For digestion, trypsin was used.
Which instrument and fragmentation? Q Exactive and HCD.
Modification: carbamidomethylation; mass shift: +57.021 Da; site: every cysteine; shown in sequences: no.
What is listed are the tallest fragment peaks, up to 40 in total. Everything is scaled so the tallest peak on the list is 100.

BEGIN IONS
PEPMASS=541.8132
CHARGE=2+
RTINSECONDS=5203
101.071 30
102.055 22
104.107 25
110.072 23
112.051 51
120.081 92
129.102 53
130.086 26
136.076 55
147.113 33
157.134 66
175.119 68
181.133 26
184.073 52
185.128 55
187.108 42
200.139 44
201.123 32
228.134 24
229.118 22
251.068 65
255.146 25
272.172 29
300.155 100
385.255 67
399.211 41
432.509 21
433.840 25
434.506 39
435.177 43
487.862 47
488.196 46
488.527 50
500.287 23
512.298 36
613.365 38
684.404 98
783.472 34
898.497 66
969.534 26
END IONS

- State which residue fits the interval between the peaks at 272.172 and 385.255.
  The gap is 113.083, which matches leucine or isoleucine (L/I), residue mass 113.084.

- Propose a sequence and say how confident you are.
  LADVALDLPR
Confidence in the match: 99%

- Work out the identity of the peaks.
  157.134: a2+
175.119: y1+
185.128: b2+
255.146: y2-NH3+
272.172: y2+
300.155: b3+
385.255: y3+
500.287: y4+
613.365: y5+
684.404: y6+
783.472: y7+
898.497: y8+
969.534: y9+

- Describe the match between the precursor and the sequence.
  The calculated m/z comes out at 541.8139, for an error of -1.2 ppm.